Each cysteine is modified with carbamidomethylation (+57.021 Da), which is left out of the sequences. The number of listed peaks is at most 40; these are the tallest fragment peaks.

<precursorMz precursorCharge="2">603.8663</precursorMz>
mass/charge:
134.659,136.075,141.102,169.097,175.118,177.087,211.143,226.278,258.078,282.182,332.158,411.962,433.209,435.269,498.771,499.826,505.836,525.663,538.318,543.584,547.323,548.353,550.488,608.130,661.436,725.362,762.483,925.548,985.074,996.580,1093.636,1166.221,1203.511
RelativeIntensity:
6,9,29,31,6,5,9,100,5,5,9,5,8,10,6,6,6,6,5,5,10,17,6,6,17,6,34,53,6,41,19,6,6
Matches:
  IPAYTLLFIR	very high
Formula: C60H95N13O13
Theoretical neutral mass: 1205.7172 Da
Error: +0.7 ppm
Share of listed intensity explained: 63%
Protein's organism: Chlamydomonas reinhardtii
Precursor neutral mass: 1205.718 Da
Residues whose order the peaks leave open: F8-I9
Fragment assignments: 175.118 = y1; 435.269 = y3; 548.353 = y4; 661.436 = y5; 762.483 = y6; 925.548 = y7; 996.580 = y8; 1093.636 = y9; 547.323 = y9²⁺; 211.143 = b2; 282.182 = b3; 538.318 = y9-H2O²⁺; 141.102 = int. PA-CO; 169.097 = int. PA; 332.158 = int. PAY; 433.209 = int. PAYT; 136.075 = imm. Y

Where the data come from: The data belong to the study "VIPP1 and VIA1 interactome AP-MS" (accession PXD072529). Species listed for the study: Synechocystis sp. PCC 6803 and Chlamydomonas reinhardtii. Recorded for this sample: extract: co-immunoprecipitation eluate, in-gel trypsin digest. enzyme=trypsin. Fragmentation was done with HCD.